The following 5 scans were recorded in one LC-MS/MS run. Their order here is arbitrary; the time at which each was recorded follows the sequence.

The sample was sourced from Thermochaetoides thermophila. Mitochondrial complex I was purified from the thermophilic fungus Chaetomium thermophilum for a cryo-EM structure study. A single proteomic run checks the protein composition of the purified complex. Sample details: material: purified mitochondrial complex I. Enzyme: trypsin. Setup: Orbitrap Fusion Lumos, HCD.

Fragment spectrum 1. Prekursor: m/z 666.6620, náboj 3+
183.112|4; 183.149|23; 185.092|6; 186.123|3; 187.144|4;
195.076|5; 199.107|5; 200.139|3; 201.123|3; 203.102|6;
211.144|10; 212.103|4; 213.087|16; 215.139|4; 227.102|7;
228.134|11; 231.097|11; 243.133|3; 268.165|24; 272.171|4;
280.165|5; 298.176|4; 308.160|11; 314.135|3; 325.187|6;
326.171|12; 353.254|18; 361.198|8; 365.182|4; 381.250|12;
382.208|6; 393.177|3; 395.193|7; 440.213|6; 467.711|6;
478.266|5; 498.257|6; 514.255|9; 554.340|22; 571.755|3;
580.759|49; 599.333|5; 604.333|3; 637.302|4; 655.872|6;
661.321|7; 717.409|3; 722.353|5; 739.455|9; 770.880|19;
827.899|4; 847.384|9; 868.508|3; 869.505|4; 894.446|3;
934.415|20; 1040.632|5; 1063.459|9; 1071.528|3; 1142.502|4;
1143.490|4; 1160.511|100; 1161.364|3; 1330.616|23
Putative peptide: ETINPIGLPESGEYHWR
ID confidence: confident
Could also be: none found
Fragment annotation:
mz,ion
183.15,internal PI-CO
187.14,internal TI-CO
199.11,internal PE-CO
200.14,internal IN-CO
203.10,a2+
211.14,internal PI
212.10,internal NP
213.09,b2-H2O+
215.14,internal TI
227.10,internal PE
228.13,internal IN
231.10,b2+
268.17,internal PIG
314.14,internal PES
325.19,internal INP
326.17,b3-H2O+
361.20,y2+
381.25,internal PIGL
382.21,internal NPIG
440.21,b4-H2O+
467.71,y7++
498.26,y3+
571.76,y9-H2O++
580.76,y9++
637.30,y10++
661.32,y4+
722.35,y12++
770.88,y13++
827.90,y14++
847.38,y6+
934.42,y7+
1063.46,y8+
1142.50,y9-H2O+
1143.49,y9-NH3+
1160.51,y9+
1330.62,y11+
RT (min): 40.1

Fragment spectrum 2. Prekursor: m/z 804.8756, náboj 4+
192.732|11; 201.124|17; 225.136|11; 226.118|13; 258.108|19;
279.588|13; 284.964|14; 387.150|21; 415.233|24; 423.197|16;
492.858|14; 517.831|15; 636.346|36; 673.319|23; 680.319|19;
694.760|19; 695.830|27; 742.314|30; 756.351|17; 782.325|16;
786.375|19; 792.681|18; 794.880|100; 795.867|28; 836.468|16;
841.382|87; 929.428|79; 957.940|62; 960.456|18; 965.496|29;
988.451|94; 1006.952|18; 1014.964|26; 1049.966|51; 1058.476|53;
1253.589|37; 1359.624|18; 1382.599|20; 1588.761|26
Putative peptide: VADHFDGVFISNGPGDPTHC[+57.0215]QETVYNLAR
ID confidence: confident
Could also be: none found
Fragment annotation:
mz,ion
201.12,internal IS
258.11,internal QE
423.20,b4+
636.35,y5+
680.32,b13++
695.83,y11++
742.31,b7+
786.38,y13-NH3++
794.88,y13++
836.47,y7+
841.38,b8+
929.43,y16++
957.94,y17++
960.46,a9+
965.50,y8+
988.45,b9+
1014.96,y18++
1049.97,y19-NH3++
1058.48,y19++
1253.59,y10+
1359.62,b13+
1588.76,y13+
RT (min): 39.9

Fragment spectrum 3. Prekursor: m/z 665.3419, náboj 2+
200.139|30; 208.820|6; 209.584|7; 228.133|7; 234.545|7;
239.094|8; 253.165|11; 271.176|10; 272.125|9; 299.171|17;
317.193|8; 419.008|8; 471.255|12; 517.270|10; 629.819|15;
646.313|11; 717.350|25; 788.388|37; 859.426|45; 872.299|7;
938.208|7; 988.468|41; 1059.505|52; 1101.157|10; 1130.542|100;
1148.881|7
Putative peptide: AKAAEAAAEAEAAR
ID confidence: confident
Could also be: none found
Fragment annotation:
mz,ion
200.14,b2+
253.17,b3-H2O+
271.18,b3+
272.13,internal AAE
317.19,y3+
471.26,b5+
517.27,y5+
629.82,y13++
646.31,y6+
717.35,y7+
788.39,y8+
859.43,y9+
988.47,y10+
1059.51,y11+
1130.54,y12+
RT (min): 22.7

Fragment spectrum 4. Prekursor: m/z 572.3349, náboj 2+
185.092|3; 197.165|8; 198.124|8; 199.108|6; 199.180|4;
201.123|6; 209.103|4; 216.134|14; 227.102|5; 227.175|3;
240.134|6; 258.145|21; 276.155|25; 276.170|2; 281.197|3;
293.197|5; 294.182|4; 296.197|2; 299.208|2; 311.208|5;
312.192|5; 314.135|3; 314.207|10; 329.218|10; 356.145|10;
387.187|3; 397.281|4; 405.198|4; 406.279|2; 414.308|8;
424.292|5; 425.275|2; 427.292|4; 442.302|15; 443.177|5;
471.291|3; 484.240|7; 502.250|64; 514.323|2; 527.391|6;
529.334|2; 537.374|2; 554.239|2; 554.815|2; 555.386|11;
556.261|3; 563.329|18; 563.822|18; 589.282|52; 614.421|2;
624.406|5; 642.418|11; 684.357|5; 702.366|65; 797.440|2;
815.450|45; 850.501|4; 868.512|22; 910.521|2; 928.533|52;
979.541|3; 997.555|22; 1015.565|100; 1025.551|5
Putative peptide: KSLILSPEEK
ID confidence: confident
Could also be: none found
Fragment annotation:
mz,ion
185.09,internal SP
198.12,b2-H2O+
199.11,b2-NH3+
199.18,internal LI-CO
201.12,internal SL
216.13,b2+
227.10,internal PE
227.18,internal LI
258.15,y2-H2O+
276.16,y2+
296.20,internal SLI-H2O
311.21,b3-H2O+
312.19,b3-NH3+
314.14,internal SPE
314.21,internal SLI
329.22,b3+
356.15,internal PEE
387.19,y3-H2O+
405.20,y3+
414.31,a4+
424.29,b4-H2O+
425.28,b4-NH3+
427.29,internal SLIL
442.30,b4+
443.18,internal SPEE
484.24,y4-H2O+
502.25,y4+
527.39,a5+
537.37,b5-H2O+
555.39,b5+
563.33,prec-H2O++
563.82,prec-NH3++
589.28,y5+
614.42,a6+
624.41,b6-H2O+
642.42,b6+
684.36,y6-H2O+
702.37,y6+
797.44,y7-H2O+
815.45,y7+
850.50,b8-H2O+
868.51,b8+
910.52,y8-H2O+
928.53,y8+
979.54,b9-H2O+
997.56,b9+
1015.57,y9+
RT (min): 28.3

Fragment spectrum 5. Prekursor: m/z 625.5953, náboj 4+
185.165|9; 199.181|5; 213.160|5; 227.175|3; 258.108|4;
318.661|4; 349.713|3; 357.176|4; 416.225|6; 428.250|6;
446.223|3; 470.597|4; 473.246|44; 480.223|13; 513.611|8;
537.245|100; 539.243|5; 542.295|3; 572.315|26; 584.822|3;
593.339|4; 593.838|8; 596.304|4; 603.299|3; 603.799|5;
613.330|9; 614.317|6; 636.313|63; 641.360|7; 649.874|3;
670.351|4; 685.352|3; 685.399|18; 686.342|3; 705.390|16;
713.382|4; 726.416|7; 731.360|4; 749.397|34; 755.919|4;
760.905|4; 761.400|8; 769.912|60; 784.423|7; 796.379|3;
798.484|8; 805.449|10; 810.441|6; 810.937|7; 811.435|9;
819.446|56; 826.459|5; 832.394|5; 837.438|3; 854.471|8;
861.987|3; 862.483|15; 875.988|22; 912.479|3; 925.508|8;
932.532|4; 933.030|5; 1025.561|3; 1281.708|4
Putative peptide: ALKDANLQAKDIQEVILVGGM[+15.9949]TR
ID confidence: confident
Could also be: none found
Fragment annotation:
mz,ion
185.17,internal VI-CO
199.18,internal IL-CO
213.16,internal VI
227.18,internal IL
258.11,internal QE
318.66,y6++
357.18,internal DIQ
416.23,y4-CH4SO+
428.25,b4+
470.60,b13+++
473.25,y5-CH4SO+
480.22,y4+
513.61,b14+++
537.25,y5+
572.32,y6-CH4SO+
584.82,b11++
596.30,b6-NH3+
613.33,b6+
636.31,y6+
641.36,b12++
685.40,y7-CH4SO+
705.39,b13++
726.42,b7+
749.40,y7+
760.91,b14-H2O++
761.40,b14-NH3++
769.91,b14++
798.48,y8-CH4SO+
810.44,b15-H2O++
810.94,b15-NH3++
811.44,b15-NH3++ 13C
819.45,b15++
837.44,b8-NH3+
854.47,b8+
862.48,y8+
875.99,b16++
925.51,b9+
932.53,b17++
933.03,b17++ 13C
1281.71,b12+
RT (min): 39.4